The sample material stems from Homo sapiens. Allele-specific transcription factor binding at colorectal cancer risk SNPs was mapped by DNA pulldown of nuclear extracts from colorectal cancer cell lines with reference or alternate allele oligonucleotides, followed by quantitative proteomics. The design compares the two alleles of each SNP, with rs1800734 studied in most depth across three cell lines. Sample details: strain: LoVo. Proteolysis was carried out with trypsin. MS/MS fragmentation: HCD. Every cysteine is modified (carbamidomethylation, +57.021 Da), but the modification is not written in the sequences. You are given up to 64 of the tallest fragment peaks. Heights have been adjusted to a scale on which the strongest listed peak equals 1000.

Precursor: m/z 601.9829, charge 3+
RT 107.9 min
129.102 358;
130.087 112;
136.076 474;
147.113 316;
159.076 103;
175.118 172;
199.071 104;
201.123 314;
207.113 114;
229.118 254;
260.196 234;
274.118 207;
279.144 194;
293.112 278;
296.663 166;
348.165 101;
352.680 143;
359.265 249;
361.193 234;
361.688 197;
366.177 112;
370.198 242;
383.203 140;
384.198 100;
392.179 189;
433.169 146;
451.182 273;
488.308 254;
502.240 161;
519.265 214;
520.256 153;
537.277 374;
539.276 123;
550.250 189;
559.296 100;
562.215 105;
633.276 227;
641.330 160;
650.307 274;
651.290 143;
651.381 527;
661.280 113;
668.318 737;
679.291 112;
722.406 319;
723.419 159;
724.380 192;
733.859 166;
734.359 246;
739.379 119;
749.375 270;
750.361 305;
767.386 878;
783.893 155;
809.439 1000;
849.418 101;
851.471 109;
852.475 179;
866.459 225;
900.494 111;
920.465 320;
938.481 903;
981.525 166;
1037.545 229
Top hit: (+43.01)-EVHKMVVESAYEVIK - 55%; alternatively EVHK(+43.01)MVVESAYEVIK - 40%
The doubt is over which residue is modified.
From protein: L-lactate dehydrogenase B chain (LDHB, P07195); Neutral mass: 1802.927 Da
Fragment annotation (first sequence): 129.10 (y1-H2O), 130.09 (y1-NH3), 136.08 (imm Y), 147.11 (y1), 159.08 (internal SA), 201.12 (internal VE-CO), 229.12 (internal VE), 260.20 (y2), 293.11 (internal YE), 359.27 (y3), 384.20 (b6^2), 392.18 (internal YEV), 451.18 (internal ESAY), 488.31 (y4), 519.27 (b4-H2O), 520.26 (b4-NH3), 537.28 (b4), 650.31 (b5-H2O), 651.29 (b5-NH3), 668.32 (b5), 722.41 (y6), 749.38 (b6-H2O), 750.36 (b6-NH3), 767.39 (b6), 809.44 (y7), 866.46 (b7), 920.47 (y8-H2O), 938.48 (y8), 1037.55 (y9)